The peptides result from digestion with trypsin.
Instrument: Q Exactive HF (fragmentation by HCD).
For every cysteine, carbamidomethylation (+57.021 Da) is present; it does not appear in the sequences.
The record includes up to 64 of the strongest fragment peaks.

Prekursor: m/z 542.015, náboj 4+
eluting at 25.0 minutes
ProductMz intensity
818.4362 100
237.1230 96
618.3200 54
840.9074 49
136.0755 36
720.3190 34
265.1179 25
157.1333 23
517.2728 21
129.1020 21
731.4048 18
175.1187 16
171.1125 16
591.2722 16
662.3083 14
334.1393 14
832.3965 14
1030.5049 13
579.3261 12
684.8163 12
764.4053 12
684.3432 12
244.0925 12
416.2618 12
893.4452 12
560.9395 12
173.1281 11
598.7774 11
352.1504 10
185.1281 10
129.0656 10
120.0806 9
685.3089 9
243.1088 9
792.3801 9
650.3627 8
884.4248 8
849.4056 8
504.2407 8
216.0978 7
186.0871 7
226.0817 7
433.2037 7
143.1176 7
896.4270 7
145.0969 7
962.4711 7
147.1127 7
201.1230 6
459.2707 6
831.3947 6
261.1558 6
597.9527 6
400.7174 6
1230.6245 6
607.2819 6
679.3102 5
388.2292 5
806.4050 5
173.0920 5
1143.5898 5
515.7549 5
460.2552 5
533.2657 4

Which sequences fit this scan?
IGANEPSEHSIHENAYGLAR
Reliability: 0.99

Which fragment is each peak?
840.9074 y15++
136.0755 imm Y
175.1187 y1+
171.1125 b2+
832.3965 y15-NH3++
1030.5049 y9+
579.3261 y5+
764.4053 y7+
684.3432 y12++
416.2618 y4+
893.4452 y8+
560.9395 y15+++
243.1088 int(GAN)
792.3801 y14++
650.3627 y6+
143.1176 a2+
896.4270 y16-H2O++
1230.6245 y11+
1143.5898 y10+
515.7549 y9++

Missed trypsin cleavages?
It has none.

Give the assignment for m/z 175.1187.
m/z 175.1187 corresponds to y1+, i.e. the last residue (R), charge 1+.

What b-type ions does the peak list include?
b2.